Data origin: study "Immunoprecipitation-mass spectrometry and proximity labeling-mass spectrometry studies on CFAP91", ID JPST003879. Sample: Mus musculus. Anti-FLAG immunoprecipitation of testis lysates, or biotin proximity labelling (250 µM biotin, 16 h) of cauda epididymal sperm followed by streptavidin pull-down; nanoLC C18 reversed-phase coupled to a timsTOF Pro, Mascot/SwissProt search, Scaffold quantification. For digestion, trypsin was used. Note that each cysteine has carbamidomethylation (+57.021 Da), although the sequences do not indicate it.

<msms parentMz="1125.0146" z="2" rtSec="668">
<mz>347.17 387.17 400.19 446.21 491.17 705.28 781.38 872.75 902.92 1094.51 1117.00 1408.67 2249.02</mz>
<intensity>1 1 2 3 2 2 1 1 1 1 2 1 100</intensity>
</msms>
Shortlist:
1. TCAIVCHPNGVAGMALSYDGR: weak
Ions assigned: precursor at 2249.02 | b4 at 446.21 | y3 at 347.17 | y7 at 781.38